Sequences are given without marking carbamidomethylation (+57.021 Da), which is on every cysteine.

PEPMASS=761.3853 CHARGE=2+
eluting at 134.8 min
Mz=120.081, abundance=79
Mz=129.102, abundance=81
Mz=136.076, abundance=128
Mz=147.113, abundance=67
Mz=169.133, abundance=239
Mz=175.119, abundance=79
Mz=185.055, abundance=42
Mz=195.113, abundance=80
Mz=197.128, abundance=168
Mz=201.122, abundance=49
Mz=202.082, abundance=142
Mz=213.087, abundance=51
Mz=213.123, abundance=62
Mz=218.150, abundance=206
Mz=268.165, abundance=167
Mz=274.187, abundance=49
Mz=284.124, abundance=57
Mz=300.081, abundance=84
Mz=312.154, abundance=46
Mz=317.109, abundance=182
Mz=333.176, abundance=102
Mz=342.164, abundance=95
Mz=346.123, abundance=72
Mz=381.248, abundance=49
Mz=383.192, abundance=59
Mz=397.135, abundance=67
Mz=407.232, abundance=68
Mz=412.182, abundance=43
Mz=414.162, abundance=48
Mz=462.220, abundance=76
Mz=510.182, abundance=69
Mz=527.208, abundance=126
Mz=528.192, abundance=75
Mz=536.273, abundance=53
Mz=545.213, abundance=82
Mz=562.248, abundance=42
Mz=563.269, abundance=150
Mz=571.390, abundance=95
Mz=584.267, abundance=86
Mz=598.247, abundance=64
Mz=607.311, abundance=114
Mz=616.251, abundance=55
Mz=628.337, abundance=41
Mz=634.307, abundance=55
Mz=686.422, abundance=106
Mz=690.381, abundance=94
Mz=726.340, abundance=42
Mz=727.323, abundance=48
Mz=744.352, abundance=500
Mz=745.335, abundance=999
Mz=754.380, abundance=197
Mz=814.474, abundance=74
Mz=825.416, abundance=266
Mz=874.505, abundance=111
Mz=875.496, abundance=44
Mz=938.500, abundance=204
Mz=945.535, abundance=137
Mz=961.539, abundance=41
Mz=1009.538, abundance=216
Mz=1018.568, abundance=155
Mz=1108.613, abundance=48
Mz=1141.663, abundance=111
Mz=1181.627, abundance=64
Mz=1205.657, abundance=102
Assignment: SNDPVALAFAEM[Oxidation]LK
Certainty: 0.99
Modified residues: oxidation on M12 | Formula: C67H108N16O22S | Calculated mass: 1520.7545 Da | Bonds covered: 11 of 13 | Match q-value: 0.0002 | Stretches of unproven order: S1-N2, M12-L13
Assignments:
Mz=120.081, abundance=79, ann=Imm-F
Mz=129.102, abundance=81, ann=y1-H2O
Mz=136.076, abundance=128, ann=?
Mz=147.113, abundance=67, ann=y1
Mz=169.133, abundance=239, ann=?
Mz=175.119, abundance=79, ann=?
Mz=185.055, abundance=42, ann=b2-NH3
Mz=195.113, abundance=80, ann=?
Mz=197.128, abundance=168, ann=?
Mz=201.122, abundance=49, ann=?
Mz=202.082, abundance=142, ann=b2
Mz=213.087, abundance=51, ann=?
Mz=213.123, abundance=62, ann=?
Mz=218.150, abundance=206, ann=?
Mz=268.165, abundance=167, ann=PVA internal
Mz=274.187, abundance=49, ann=?
Mz=284.124, abundance=57, ann=?
Mz=300.081, abundance=84, ann=b3-NH3
Mz=312.154, abundance=46, ann=DPV internal
Mz=317.109, abundance=182, ann=b3
Mz=333.176, abundance=102, ann=?
Mz=342.164, abundance=95, ann=?
Mz=346.123, abundance=72, ann=?
Mz=381.248, abundance=49, ann=PVAL internal
Mz=383.192, abundance=59, ann=DPVA internal
Mz=397.135, abundance=67, ann=b4-NH3
Mz=407.232, abundance=68, ann=y3
Mz=412.182, abundance=43, ann=?
Mz=414.162, abundance=48, ann=b4
Mz=462.220, abundance=76, ann=?
Mz=510.182, abundance=69, ann=?
Mz=527.208, abundance=126, ann=?
Mz=528.192, abundance=75, ann=?
Mz=536.273, abundance=53, ann=y4
Mz=545.213, abundance=82, ann=?
Mz=562.248, abundance=42, ann=?
Mz=563.269, abundance=150, ann=?
Mz=571.390, abundance=95, ann=?
Mz=584.267, abundance=86, ann=b6
Mz=598.247, abundance=64, ann=?
Mz=607.311, abundance=114, ann=y5
Mz=616.251, abundance=55, ann=?
Mz=628.337, abundance=41, ann=?
Mz=634.307, abundance=55, ann=?
Mz=686.422, abundance=106, ann=?
Mz=690.381, abundance=94, ann=y6-CH4SO
Mz=726.340, abundance=42, ann=?
Mz=727.323, abundance=48, ann=?
Mz=744.352, abundance=500, ann=?
Mz=745.335, abundance=999, ann=?
Mz=754.380, abundance=197, ann=y6
Mz=814.474, abundance=74, ann=?
Mz=825.416, abundance=266, ann=y7
Mz=874.505, abundance=111, ann=y8-CH4SO
Mz=875.496, abundance=44, ann=?
Mz=938.500, abundance=204, ann=y8
Mz=945.535, abundance=137, ann=y9-CH4SO
Mz=961.539, abundance=41, ann=?
Mz=1009.538, abundance=216, ann=y9
Mz=1018.568, abundance=155, ann=?
Mz=1108.613, abundance=48, ann=y10
Mz=1141.663, abundance=111, ann=y11-CH4SO
Mz=1181.627, abundance=64, ann=?
Mz=1205.657, abundance=102, ann=y11

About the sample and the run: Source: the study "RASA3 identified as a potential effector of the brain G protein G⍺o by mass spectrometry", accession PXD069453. The sample was obtained from Mus musculus. Experimental condition: material: whole brain lysate immunoprecipitate; treatment: control IgG IP; extract: gel plug in-gel tryptic digest. Digest: trypsin. Mass spectrometer: Q Exactive Plus.